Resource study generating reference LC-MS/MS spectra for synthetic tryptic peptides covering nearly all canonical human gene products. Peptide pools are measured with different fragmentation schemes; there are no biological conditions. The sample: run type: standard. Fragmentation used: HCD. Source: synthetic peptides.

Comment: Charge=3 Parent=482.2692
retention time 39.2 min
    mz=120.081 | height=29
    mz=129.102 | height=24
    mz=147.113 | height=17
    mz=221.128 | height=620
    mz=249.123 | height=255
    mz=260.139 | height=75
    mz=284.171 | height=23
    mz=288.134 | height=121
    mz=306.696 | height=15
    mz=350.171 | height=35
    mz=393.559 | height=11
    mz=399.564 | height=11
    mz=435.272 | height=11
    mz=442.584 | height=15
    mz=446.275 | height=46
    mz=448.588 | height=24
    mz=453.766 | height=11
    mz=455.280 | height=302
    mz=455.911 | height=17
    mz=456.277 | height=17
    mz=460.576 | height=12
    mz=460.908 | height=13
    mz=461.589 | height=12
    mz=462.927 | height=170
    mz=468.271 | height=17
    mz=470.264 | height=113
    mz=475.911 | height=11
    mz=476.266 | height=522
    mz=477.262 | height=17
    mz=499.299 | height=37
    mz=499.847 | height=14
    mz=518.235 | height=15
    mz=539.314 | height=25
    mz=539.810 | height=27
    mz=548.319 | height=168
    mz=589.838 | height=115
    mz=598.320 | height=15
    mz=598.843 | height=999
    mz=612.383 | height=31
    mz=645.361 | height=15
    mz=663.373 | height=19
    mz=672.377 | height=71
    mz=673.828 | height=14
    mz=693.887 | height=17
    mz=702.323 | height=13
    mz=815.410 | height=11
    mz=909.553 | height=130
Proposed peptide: TFTWPSILSKHK (confidence 0.99)
Elemental formula: C69H105N17O17 | Mass error: -1.2 ppm | Stretches of unproven order: P5-I7, S9-K10
Peak labels:
- y1, 147.11
- y2, 284.17
- y4, 499.30
- y5, 612.38
- y5 2+, 306.70
- y8, 909.55
- y8 2+, 455.28
- y9 2+, 548.32
- y10 2+, 598.84
- y10 3+, 399.56
- y11 2+, 672.38
- y11 3+, 448.59
- b2, 249.12
- b3, 350.17
- y1-H2O, 129.10
- y8-H2O 2+, 446.28
- y9-H2O 2+, 539.31
- y9-NH3 2+, 539.81
- y10-H2O 2+, 589.84
- y11-H2O 2+, 663.37
- b4-H2O, 518.24
- b6-H2O, 702.32
- b7-H2O, 815.41
- a2, 221.13
- parent-H2O 3+, 476.27
- int(TW-CO), 260.14
- int(TW), 288.13
- F immonium, 120.08